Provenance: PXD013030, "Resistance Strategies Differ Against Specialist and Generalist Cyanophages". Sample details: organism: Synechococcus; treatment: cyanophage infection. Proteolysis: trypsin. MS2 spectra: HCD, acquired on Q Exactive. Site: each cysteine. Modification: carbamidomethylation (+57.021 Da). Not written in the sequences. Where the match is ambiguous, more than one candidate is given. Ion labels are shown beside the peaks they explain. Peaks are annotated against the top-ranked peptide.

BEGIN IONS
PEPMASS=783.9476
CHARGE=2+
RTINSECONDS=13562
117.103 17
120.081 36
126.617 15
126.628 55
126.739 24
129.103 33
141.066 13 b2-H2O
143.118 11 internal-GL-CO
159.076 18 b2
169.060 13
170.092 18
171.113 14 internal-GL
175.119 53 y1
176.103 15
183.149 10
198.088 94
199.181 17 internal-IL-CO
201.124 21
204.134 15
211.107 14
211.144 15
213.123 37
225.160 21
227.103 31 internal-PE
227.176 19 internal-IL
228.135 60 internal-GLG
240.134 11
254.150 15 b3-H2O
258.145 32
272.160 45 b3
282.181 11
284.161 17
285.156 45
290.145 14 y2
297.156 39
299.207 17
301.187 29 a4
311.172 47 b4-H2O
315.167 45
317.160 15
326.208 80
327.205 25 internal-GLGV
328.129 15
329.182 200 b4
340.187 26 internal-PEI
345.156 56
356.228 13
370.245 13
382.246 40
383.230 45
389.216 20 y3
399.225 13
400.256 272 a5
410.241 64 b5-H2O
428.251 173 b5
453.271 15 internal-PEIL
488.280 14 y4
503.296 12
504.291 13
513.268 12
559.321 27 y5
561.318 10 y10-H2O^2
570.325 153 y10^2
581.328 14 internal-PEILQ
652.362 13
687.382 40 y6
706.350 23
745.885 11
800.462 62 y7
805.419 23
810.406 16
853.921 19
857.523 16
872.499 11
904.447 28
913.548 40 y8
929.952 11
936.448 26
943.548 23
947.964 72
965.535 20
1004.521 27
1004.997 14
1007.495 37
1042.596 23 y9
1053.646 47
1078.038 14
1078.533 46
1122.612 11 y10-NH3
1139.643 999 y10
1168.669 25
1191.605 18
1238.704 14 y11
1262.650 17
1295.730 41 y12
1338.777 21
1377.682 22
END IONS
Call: TGLGVPEILQAVVDR - 99%
Modified residues: none
Elemental formula: C69H119N19O22
Mass error: +1.9 ppm
Backbone bonds with an ion: 13 of 14
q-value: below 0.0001
Precursor neutral mass: 1565.881 Da